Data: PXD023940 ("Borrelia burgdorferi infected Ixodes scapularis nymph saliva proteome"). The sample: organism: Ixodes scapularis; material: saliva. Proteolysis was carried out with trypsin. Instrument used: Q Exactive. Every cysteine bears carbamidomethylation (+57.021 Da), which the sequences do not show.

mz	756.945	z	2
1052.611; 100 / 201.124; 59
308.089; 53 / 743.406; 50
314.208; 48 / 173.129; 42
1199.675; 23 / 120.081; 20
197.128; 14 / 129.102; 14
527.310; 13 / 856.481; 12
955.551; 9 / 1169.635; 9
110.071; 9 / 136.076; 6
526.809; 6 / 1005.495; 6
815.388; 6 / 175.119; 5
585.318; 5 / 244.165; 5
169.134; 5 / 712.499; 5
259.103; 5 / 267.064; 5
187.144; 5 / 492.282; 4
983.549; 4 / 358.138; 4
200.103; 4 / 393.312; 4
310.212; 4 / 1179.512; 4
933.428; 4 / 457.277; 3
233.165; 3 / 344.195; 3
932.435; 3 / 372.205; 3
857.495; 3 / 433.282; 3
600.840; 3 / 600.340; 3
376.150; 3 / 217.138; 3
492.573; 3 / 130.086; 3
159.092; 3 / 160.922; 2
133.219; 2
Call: TVIFPVIPLATGER
Est. probability: 99%
Chemical formula: C71H117N17O19
Theoretical neutral mass: 1511.8712 Da
Matched intensity: 67%
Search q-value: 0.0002
Species: Ixodes scapularis
Observed mass: 1511.875 Da
Residues whose order the peaks leave open: T1-V2, P8-E13
Interpreted peaks: 175.12 is y1, 743.41 is y7, 372.21 is y7^2+, 856.48 is y8, 955.55 is y9, 1052.61 is y10, 526.81 is y10^2+, 1199.68 is y11, 600.34 is y11^2+, 201.12 is b2, 314.21 is b3, 173.13 is a2, 169.13 is internal PV-CO, 197.13 is internal PV, 310.21 is internal PVI, 344.20 is internal FPV, 457.28 is internal VIFP, 120.08 is immonium F, 600.84 is y11^2+ isotope